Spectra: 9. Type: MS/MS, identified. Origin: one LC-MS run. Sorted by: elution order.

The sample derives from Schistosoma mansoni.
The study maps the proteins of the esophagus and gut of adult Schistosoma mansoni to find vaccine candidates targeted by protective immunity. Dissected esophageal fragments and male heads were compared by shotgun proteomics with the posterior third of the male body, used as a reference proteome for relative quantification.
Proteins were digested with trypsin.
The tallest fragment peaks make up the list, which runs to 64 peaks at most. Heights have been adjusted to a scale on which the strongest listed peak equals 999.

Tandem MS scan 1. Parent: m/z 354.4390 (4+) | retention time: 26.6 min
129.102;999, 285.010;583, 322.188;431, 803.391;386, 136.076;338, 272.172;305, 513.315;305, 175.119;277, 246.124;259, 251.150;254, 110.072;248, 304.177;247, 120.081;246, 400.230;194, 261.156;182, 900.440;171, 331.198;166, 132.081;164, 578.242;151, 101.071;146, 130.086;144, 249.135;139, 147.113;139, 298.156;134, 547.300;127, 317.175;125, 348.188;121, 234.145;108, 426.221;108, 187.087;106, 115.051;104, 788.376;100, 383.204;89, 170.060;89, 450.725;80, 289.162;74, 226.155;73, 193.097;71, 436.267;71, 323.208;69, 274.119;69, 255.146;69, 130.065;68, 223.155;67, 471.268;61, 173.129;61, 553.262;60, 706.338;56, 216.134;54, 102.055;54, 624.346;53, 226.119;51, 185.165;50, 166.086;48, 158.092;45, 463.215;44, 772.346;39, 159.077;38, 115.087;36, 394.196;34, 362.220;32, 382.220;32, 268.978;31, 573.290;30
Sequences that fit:
  LSWKPPKDDGGSK | very high, 99%
Calculated monoisotopic mass: 1413.7252 Da; Precursor neutral mass: 1413.727 Da
Identified fragments: 147.113 y1, 234.145 y2, 348.188 y4, 463.215 y5, 578.242 y6, 706.338 y7, 803.391 y8, 900.440 y9, 450.725 y9²⁺, 129.102 y1-H2O, 130.086 y1-NH3, 216.134 y2-H2O, 166.086 y4-NH3²⁺, 173.129 a2

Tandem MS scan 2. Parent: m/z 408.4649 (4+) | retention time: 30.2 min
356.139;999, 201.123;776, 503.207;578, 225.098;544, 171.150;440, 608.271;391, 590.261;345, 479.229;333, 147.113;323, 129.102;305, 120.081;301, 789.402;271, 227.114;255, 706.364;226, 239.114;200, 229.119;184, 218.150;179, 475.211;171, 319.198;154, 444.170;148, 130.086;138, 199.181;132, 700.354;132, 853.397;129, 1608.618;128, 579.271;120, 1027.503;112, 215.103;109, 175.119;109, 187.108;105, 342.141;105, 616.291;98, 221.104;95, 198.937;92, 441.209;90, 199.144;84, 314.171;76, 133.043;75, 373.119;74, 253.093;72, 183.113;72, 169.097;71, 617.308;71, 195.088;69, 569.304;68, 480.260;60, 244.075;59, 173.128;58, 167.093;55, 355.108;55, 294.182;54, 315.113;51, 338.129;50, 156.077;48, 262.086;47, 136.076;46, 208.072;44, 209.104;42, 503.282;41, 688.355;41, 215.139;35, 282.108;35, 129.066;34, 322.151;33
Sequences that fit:
  VVDLITHM[Oxidation]HKVDHA | high, 90%
Calculated monoisotopic mass: 1629.8297 Da; From protein: Glyceraldehyde-3-phosphate dehydrogenase (P20287); Precursor neutral mass: 1629.830 Da
Identified fragments: 227.114 y2, 342.141 y3, 441.209 y4, 569.304 y5, 706.364 y6, 853.397 y7, 199.144 b2, 314.171 b3, 209.104 y2-H2O, 688.355 y6-H2O, 789.402 y7-CH4SO, 1027.503 y9-CH4SO, 171.150 a2

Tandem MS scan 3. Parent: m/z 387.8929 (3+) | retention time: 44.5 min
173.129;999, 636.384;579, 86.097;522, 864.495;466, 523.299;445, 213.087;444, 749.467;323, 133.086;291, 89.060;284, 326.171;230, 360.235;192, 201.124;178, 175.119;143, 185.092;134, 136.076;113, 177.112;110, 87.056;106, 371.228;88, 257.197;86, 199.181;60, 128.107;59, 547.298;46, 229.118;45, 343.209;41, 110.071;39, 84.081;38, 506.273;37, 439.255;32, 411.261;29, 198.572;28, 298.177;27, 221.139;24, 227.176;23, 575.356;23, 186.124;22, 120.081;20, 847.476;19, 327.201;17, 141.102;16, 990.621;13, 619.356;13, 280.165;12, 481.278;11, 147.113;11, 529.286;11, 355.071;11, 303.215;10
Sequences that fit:
  SLPDILYGKR | very high, 99%
Calculated monoisotopic mass: 1160.6554 Da; From protein: vesicle-fusing ATPase (G4M0P7); Precursor neutral mass: 1160.657 Da
Identified fragments: 175.119 y1, 303.215 y2, 360.235 y3, 523.299 y4, 636.384 y5, 749.467 y6, 864.495 y7, 481.278 y8²⁺, 201.124 b2, 298.177 b3, 343.209 y3-NH3, 506.273 y4-NH3, 619.356 y5-NH3, 847.476 y7-NH3, 280.165 b3-H2O, 173.129 a2, 185.092 int PD-CO, 186.124 int GK, 199.181 int IL-CO, 213.087 int PD, 227.176 int IL, 229.118 int DI, 326.171 int LPD, 439.255 int LPDI, 84.081 imm. K-NH3, 86.097 imm. L/I, 136.076 imm. Y

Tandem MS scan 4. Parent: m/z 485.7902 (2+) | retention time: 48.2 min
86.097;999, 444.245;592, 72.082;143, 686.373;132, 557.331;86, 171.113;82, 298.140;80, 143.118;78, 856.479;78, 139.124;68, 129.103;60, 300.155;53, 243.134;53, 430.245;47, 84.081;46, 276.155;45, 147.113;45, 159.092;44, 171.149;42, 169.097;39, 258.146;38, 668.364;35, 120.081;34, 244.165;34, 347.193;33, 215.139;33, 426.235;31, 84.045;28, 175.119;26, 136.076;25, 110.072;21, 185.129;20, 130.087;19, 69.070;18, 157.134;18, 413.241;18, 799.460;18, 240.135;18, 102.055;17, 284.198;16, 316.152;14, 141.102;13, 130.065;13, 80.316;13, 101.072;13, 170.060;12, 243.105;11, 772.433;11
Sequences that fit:
  VVQITWPK | high, 95%
Calculated monoisotopic mass: 969.5648 Da; From protein: 116 kDa U5 small nuclear ribonucleoprotein component (A0A3Q0KJE0); Precursor neutral mass: 969.566 Da
Identified fragments: 147.113 y1, 244.165 y2, 430.245 y3, 772.433 y6, 129.103 y1-H2O, 130.087 y1-NH3, 171.149 a2, 215.139 int IT, 72.082 imm. V, 84.045 imm. Q-NH3, 84.081 imm. K-NH3, 86.097 imm. L/I, 101.072 imm. Q, 159.092 imm. W

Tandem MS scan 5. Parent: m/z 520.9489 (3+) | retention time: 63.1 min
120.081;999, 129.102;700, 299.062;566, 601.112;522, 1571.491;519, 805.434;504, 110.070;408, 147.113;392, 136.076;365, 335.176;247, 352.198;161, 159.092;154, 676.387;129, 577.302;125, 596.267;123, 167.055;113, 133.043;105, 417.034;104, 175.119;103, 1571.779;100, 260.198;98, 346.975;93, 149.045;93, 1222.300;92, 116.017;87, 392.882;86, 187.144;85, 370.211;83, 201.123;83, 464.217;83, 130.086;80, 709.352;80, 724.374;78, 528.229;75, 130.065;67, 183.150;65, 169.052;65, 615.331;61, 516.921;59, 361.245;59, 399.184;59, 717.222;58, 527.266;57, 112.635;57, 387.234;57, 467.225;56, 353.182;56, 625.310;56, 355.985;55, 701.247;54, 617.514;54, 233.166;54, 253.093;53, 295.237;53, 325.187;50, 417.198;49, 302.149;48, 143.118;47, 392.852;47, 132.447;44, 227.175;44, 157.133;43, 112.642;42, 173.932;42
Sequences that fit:
  QAAVC[Carbamidomethyl]LLESDLTLK | high, 90%
Calculated monoisotopic mass: 1559.8229 Da; Precursor neutral mass: 1559.825 Da
Identified fragments: 147.113 y1, 260.198 y2, 361.245 y3, 676.387 y6, 805.434 y7, 370.211 b4, 129.102 y1-H2O, 130.086 y1-NH3, 352.198 b4-H2O, 353.182 b4-NH3, 625.310 b6-H2O, 133.043 imm. C(cam)
Another precursor seems to contribute: TLHDELEFIEGMK, charge 3, m/z 521.26; its peaks: 335.176 y3, 464.217 y4, 467.225 b4, 577.302 y5, 596.267 b5, 709.352 b6, 724.374 y6

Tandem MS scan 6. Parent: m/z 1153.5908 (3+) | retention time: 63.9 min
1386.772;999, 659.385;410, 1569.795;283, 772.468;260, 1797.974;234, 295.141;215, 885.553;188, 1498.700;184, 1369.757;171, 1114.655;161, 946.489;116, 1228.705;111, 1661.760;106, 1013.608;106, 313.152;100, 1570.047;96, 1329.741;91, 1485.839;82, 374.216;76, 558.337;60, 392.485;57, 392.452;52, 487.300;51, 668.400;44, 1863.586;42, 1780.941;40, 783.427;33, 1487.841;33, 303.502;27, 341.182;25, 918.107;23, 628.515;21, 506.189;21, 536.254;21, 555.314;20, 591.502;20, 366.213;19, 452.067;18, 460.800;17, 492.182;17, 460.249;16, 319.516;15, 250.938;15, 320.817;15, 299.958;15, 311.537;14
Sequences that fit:
  TSYSYNPDKTIIDYPNTVGTNTQLITALQAR | high, 90%
Calculated monoisotopic mass: 3457.7365 Da; From protein: Dolichyl-diphosphooligosaccharide--protein glycosyltransferase 48 kDa subunit (G4V7R9); Precursor neutral mass: 3457.751 Da
Identified fragments: 374.216 y3, 487.300 y4, 558.337 y5, 659.385 y6, 772.468 y7, 885.553 y8, 1013.608 y9, 1114.655 y10, 1228.705 y11, 1329.741 y12, 1386.772 y13, 1485.839 y14, 1797.974 y17, 1498.700 b13, 1661.760 b14, 1369.757 y13-NH3, 1780.941 y17-NH3, 295.141 int PNT-H2O, 313.152 int PNT, 341.182 int PDK, 555.314 int PDKTI, 668.400 int PDKTII

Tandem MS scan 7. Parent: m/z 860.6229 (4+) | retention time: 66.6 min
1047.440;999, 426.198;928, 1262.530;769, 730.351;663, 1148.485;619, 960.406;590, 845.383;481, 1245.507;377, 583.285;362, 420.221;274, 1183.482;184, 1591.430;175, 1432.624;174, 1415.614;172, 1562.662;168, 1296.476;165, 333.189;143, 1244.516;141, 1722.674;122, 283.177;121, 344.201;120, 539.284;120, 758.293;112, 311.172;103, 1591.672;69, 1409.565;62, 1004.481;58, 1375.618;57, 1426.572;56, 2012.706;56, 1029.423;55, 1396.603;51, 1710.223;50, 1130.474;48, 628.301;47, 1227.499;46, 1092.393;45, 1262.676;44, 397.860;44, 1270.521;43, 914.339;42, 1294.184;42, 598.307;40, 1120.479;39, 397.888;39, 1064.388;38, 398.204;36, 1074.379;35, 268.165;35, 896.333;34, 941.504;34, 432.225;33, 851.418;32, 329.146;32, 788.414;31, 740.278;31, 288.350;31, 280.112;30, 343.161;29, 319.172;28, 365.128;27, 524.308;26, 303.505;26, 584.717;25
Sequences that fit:
  MVIPGGVDPHTC[Carbamidomethyl]FDSSC[Carbamidomethyl]FGLNTSDDFYSGTR | high, 90%
Calculated monoisotopic mass: 3438.4591 Da; From protein: dihydropyrimidinase (G4VES1); Precursor neutral mass: 3438.462 Da
Identified fragments: 333.189 y3, 420.221 y4, 583.285 y5, 730.351 y6, 845.383 y7, 960.406 y8, 1047.440 y9, 1148.485 y10, 1262.530 y11, 1375.618 y12, 344.201 b3, 1029.423 y9-H2O, 1130.474 y10-H2O, 1244.516 y11-H2O, 1245.507 y11-NH3, 1415.614 y13-NH3, 268.165 int IPG, 311.172 int PGGV, 329.146 int GGVD, 365.128 int C[Carbamidomethyl]FG, 426.198 int PGGVD, 432.225 int FGLN, 758.293 int PHTC[Carbamidomethyl]FD

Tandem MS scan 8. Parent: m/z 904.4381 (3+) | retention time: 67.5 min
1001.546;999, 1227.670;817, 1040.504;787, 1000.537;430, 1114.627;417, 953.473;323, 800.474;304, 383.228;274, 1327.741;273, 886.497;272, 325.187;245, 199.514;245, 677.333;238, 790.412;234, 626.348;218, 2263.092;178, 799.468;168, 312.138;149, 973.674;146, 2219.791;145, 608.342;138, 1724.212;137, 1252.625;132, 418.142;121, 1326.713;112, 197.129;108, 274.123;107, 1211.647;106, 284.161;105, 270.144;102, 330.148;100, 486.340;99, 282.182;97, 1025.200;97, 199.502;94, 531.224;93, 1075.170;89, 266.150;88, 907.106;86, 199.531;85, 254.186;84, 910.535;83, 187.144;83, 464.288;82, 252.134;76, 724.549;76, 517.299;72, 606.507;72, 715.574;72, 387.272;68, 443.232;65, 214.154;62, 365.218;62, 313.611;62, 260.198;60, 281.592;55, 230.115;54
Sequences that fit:
  LTQPSVPMTIC[Carbamidomethyl]SENLSYLC[Carbamidomethyl]EQIK | high, 90%
Calculated monoisotopic mass: 2710.3016 Da; Precursor neutral mass: 2710.292 Da
Identified fragments: 260.198 y2, 517.299 y4, 677.333 y5, 790.412 y6, 953.473 y7, 1040.504 y8, 626.348 b6, 197.129 b2-H2O, 325.187 b3-H2O, 608.342 b6-H2O, 187.144 a2, 266.150 int PSV-H2O, 284.161 int PSV, 312.138 int PMT-H2O, 330.148 int PMT, 418.142 int C[Carbamidomethyl]EQ, 443.232 int PMTI, 531.224 int LC[Carbamidomethyl]EQ

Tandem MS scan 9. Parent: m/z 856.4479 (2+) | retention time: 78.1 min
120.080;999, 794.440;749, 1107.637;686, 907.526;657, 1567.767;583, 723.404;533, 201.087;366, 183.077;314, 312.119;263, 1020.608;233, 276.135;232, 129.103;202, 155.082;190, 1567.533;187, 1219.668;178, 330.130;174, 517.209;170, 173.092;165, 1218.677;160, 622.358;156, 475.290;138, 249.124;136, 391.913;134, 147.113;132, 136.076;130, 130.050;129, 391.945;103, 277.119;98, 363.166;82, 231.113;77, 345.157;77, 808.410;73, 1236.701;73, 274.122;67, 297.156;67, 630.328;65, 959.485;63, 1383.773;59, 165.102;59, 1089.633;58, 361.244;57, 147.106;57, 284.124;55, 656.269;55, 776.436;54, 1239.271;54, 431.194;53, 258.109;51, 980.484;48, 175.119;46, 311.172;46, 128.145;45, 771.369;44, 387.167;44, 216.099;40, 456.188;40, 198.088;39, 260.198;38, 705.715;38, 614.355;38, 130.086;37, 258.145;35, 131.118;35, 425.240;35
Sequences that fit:
  EAEFQSLLATFNTLK | very high, 99%
Calculated monoisotopic mass: 1710.8829 Da; From protein: Transport and Golgi organization protein 1 (A0A3Q0KDP6); Precursor neutral mass: 1710.881 Da
Identified fragments: 147.113 y1, 260.198 y2, 361.244 y3, 475.290 y4, 622.358 y5, 723.404 y6, 794.440 y7, 907.526 y8, 1020.608 y9, 1107.637 y10, 201.087 b2, 330.130 b3, 129.103 y1-H2O, 130.086 y1-NH3, 776.436 y7-H2O, 1089.633 y10-H2O, 1218.677 y11-NH3, 183.077 b2-H2O, 312.119 b3-H2O, 173.092 a2, 198.088 int QS-H2O, 216.099 int QS, 231.113 int TF-H2O, 249.124 int TF, 276.135 int FQ, 277.119 int EF, 345.157 int FQS-H2O, 363.166 int FQS, 120.080 imm. F